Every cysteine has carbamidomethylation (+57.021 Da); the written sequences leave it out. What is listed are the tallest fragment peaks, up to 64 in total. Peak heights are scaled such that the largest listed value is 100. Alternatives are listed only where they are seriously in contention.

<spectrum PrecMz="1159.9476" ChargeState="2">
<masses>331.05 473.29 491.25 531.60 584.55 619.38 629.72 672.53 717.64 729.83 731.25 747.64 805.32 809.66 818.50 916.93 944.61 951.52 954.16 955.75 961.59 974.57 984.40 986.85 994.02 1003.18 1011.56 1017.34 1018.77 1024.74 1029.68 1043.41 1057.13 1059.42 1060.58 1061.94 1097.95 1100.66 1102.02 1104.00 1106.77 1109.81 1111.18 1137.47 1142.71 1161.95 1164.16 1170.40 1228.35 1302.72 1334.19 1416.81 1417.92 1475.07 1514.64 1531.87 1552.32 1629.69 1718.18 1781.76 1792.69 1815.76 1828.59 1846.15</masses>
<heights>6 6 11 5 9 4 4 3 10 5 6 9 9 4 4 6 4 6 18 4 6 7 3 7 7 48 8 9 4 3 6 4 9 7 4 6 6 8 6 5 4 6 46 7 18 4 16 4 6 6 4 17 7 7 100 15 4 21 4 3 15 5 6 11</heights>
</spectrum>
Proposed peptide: SLNPDYDPDDQDVDS[+79.9663]SSDVR
Conf.: 35%
Other possibilities: SLNPDYDPDDQDVDSSS[+79.9663]DVR (prob. 30%); SLNPDYDPDDQDVDSS[+79.9663]SDVR (prob. 30%)
The doubt is over which residue is modified.
Measured neutral mass: 2317.881 Da
Interpreted peaks (best match): 944.61 y8, 1059.42 y9, 1302.72 y11, 1514.64 y13, 1629.69 y14, 1792.69 y15, 1003.18 y17++, 805.32 b7, 1017.34 b9, 961.59 y9-H3PO4, 1170.40 y10-NH3, 1416.81 y13-H3PO4, 1531.87 y14-H3PO4, 672.53 b6-H2O, 1815.76 a16, 954.16 y17-H3PO4++ or y16++, 1111.18 precursor-H3PO4++, 1060.58 y9 M+1, 1417.92 y13-H3PO4 M+1

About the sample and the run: Sample organism: Arabidopsis thaliana. The instrument in this experiment was LTQ Orbitrap. Fragments were measured at unit resolution, so match them within 0.5 m/z.